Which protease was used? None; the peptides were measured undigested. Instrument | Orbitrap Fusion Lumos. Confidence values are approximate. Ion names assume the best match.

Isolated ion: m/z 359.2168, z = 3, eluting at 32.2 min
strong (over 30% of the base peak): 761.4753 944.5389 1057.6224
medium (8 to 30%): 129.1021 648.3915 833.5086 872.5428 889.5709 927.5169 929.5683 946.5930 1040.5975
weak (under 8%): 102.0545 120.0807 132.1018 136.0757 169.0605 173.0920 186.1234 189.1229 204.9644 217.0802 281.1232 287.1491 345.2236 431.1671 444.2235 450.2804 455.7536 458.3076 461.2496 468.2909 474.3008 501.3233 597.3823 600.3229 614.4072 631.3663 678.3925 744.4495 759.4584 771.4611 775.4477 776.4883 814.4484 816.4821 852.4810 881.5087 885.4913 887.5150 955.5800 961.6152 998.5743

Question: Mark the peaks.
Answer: 132.10 (y1) | 189.12 (y2) | 345.22 (y3) | 458.31 (y4) | 614.41 (y5) | 761.48 (y6) | 889.57 (y7) | 946.59 (y8) | 887.52 (b7) | 944.54 (b8) | 597.38 (y5-NH3) | 744.45 (y6-NH3) | 872.54 (y7-NH3) | 929.57 (y8-NH3) | 169.06 (b2-H2O) | 444.22 (b4-H2O) | 600.32 (b5-H2O) | 927.52 (b8-NH3) | 102.05 (a1) | 186.12 (internal GK) | 120.08 (imm F)

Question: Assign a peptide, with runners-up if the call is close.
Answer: {"EGKFRLRGL": "very strong, 99%"}